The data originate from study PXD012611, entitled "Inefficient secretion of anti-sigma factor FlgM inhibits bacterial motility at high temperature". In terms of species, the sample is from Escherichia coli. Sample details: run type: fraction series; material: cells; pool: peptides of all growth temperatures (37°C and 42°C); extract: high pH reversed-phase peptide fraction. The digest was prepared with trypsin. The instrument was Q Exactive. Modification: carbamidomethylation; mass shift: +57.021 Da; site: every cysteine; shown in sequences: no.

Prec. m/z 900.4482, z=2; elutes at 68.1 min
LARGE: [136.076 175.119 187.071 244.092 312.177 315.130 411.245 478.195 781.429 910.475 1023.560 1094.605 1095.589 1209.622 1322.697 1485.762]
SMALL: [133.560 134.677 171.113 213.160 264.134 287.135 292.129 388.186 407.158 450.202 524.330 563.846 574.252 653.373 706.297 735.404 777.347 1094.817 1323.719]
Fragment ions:
175.12 y1 +R
312.18 y2 +H
411.25 y3 +V
524.33 y4 +I
653.37 y5 +E
781.43 y6 +Q
910.48 y7 +E
1023.56 y8 +L
1094.61 y9 +A
1209.62 y10 +D
1322.70 y11 +L
1485.76 y12 +Y
187.07 b2 +AD
315.13 b3 +Q
478.20 b4 +Y
706.30 b6 +LD
777.35 b7 +A
574.25 b5-NH3
287.14 a3
450.20 a4
213.16 int IV
244.09 int DQ
264.13 int QY-CO
292.13 int QY
407.16 int DQY
136.08 imm(Y)
Proposed sequence: ADQYLDALEQEIVHR
Probability: 0.99
Monoisotopic mass: 1798.8850 Da
Precursor error: -1.7 ppm
Organism: Escherichia coli
Neutral mass: 1798.882 Da
Stretches of unproven order: A1-D2